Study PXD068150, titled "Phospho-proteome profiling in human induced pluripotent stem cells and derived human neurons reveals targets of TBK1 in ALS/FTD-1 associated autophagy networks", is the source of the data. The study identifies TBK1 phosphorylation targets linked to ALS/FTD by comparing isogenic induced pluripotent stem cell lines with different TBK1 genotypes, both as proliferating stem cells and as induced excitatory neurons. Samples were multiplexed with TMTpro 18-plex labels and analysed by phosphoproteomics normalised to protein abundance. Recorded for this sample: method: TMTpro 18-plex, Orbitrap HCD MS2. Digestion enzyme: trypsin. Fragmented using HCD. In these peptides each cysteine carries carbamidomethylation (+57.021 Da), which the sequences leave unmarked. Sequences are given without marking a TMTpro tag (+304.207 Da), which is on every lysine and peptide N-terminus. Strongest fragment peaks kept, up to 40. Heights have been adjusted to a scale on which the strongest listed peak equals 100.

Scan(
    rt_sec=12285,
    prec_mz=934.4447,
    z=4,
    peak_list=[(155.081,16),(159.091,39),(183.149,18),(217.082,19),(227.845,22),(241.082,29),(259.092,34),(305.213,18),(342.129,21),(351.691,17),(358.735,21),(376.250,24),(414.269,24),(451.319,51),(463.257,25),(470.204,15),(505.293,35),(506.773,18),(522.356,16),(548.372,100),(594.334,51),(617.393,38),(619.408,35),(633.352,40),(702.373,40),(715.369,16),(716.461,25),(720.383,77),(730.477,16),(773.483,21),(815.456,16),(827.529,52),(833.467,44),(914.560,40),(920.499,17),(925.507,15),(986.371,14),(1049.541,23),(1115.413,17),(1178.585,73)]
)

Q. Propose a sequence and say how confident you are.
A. AEQSISEEPGWEEEEEELM(ox)GISPIS(ph)PK
Chance of being right: 98%

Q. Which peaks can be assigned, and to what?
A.
- 548.372: y2
- 720.383: b4
- 1178.585: b8
- 827.529: y5-H3PO4
- 451.319: y1
- 833.467: b5
- 914.560: y6-H3PO4
- 633.352: b3
- 702.373: b4-H2O
- 159.091: imm W
- 617.393: y3-H3PO4
- 505.293: b2
- 259.092: internal EE
- 241.082: internal EE-H2O
- 463.257: y5++
- 376.250: b1
- 414.269: y5-H3PO4++
- 1049.541: b7
- 217.082: internal SE
- 305.213: tag ion
- 506.773: y6++
- 920.499: b6
- 155.081: internal PG
- 715.369: y3
- 730.477: y4-H3PO4
- 815.456: b5-H2O
- 470.204: internal EPGW
- 925.507: y5

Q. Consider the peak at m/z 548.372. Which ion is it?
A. The peak at m/z 548.372 is the ion y2, which here means the last 2 residues (PK), charge 1+.

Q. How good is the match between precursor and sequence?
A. By calculation the m/z is 934.4436, which means an error of +1.1 ppm.